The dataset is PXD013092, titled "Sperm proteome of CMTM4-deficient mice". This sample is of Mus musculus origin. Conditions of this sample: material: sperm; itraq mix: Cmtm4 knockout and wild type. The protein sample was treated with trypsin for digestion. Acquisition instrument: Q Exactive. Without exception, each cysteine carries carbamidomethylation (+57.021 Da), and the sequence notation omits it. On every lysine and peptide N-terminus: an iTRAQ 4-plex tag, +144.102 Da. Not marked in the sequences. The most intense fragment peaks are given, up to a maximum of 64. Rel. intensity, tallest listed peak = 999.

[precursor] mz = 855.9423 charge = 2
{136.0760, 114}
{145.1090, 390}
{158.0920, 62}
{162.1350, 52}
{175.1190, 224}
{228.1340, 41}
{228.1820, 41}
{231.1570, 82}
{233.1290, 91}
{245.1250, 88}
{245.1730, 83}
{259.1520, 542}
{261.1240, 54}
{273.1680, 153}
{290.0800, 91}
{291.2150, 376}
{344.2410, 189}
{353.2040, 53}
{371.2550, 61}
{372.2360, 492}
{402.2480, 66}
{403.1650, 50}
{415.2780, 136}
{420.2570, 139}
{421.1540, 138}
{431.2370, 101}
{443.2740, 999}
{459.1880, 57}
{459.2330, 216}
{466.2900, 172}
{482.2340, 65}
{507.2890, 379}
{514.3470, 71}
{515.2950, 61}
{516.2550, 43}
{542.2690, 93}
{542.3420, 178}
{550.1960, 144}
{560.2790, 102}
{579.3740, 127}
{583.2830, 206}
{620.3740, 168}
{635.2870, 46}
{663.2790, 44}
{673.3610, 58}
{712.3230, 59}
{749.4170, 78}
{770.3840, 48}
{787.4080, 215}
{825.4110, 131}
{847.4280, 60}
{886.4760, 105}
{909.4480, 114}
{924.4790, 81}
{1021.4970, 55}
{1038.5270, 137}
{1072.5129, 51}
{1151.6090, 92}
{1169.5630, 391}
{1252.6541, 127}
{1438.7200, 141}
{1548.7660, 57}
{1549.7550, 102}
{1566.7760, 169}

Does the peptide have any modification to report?
No modification to report.

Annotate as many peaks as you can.
Imm-Y = 136.0760; cleaved tag = 145.1090; y1-NH3 = 158.0920; y1 = 175.1190; y2-NH3 = 245.1250; a1 = 245.1730; b1 = 273.1680; a3 = 431.2370; b3 = 459.2330; y4 = 482.2340; b4-H2O = 542.2690; b4 = 560.2790; y5 = 583.2830; b5 = 673.3610; y6 = 712.3230; b6-NH3 = 770.3840; b6 = 787.4080; y7 = 825.4110; p-NH3++ = 847.4280; b7 = 886.4760; y8 = 924.4790; y9-NH3 = 1021.4970; y9 = 1038.5270; y10 = 1151.6090; y11 = 1252.6541; y13 = 1438.7200

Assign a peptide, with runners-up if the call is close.
QGETLNVLETGYSR, probability 99%

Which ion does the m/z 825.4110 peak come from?
The signal at m/z 825.4110 is annotated y7: the last 7 residues (LETGYSR), charge 1+.

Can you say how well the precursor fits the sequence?
Since the calculated m/z is 855.9426, the error works out to -0.3 ppm.

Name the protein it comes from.
Extracellular matrix protein 1 (Ecm1, Q61508), residues 225 to 238 (shared; other genes: 2).